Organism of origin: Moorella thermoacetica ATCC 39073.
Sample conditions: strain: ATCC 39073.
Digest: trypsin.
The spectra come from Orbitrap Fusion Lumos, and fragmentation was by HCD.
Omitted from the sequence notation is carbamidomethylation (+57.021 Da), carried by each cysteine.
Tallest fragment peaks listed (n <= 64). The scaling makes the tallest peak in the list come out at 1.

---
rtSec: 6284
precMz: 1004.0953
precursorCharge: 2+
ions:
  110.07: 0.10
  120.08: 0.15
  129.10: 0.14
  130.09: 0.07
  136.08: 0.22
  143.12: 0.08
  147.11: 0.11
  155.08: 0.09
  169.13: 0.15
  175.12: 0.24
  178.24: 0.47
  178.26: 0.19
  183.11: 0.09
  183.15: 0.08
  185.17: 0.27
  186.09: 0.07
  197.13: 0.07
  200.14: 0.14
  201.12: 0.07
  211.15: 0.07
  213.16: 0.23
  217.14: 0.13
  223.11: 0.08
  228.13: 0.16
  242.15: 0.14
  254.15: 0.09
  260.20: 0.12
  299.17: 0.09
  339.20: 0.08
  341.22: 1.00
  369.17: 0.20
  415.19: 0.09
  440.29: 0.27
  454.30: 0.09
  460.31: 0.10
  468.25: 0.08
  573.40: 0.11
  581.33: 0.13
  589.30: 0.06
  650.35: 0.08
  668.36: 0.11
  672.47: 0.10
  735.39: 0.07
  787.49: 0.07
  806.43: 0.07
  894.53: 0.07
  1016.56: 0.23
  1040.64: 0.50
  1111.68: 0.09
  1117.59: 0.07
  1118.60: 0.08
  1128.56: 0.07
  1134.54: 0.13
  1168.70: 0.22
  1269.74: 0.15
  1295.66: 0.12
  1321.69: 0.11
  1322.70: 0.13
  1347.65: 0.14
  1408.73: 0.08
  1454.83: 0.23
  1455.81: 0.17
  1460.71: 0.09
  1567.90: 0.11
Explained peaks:
* 147.11 = y1 +K
* 260.20 = y2 +I
* 460.31 = y4 +SI
* 573.40 = y5 +L
* 672.47 = y6 +V
* 787.49 = y7 +D
* 1040.64 = y10 +PGV
* 1111.68 = y11 +A
* 1168.70 = y12 +G
* 1269.74 = y13 +T
* 1454.83 = y15 +GQ
* 1567.90 = y16 +L
* 213.16 = b2 +VI
* 341.22 = b3 +Q
* 440.29 = b4 +V
* 129.10 = y1-H2O
* 130.09 = y1-NH3
* 185.17 = a2
* 254.15 = internal PGV
* 299.17 = internal LGQ
* 454.30 = internal IQVL
* 468.25 = internal PGVDV
* 581.33 = internal PGVDVL
Best candidate: VIQVLGQTGAPGVDVLSIIK [0.99]
PTMs: none
Precursor error: -0.8 ppm
Matched intensity: 46%
Bond coverage: 14 of 19
Stretches of unproven order: V1-I2, G6-Q7, P11-V13, S17-I18